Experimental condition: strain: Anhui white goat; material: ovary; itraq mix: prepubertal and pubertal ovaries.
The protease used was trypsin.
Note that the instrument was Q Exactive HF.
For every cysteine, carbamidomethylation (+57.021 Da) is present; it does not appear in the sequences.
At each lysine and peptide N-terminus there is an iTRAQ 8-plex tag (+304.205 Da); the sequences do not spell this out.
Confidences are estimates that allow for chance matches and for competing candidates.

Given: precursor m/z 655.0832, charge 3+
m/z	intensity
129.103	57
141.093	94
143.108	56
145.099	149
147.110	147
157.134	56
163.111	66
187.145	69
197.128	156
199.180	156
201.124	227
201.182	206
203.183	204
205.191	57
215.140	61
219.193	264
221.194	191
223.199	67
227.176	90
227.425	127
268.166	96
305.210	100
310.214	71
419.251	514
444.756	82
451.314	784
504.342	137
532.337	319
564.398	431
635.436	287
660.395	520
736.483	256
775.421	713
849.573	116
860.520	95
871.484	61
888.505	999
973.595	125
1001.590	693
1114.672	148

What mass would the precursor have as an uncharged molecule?
Neutral mass: 1962.228 Da; formula: (m/z − 1.00728) × 3.

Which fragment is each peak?
ion	m/z
y1 +K	451.314
y2 +I	564.398
y3 +A	635.436
y4 +T	736.483
y5 +L	849.573
b1 +N	419.251
b2 +L	532.337
b3 +Q	660.395
b4 +N[Deamidated]	775.421
b5 +L	888.505
b6 +L	1001.590
b7 +I	1114.672
b5-NH3	871.484
a2	504.342
a6	973.595
internal LT-CO	187.145
internal LT-H2O	197.128
internal LL-CO	199.180
internal LT	215.140
internal LL	227.176
cleaved tag	305.210

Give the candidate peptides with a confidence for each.
NLQN[Deamidated]LLILTAIK (0.99)

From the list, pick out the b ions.
b1, b2, b3, b4, b5, b6 and b7.

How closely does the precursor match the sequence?
A theoretical m/z of 655.0852 puts the error at -3.1 ppm.

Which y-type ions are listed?
y1, y2, y3, y4 and y5.

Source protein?
Clathrin heavy chain (CLTC, A0A452G538), residues 1023 to 1034; number of other genes with the same peptide: 4.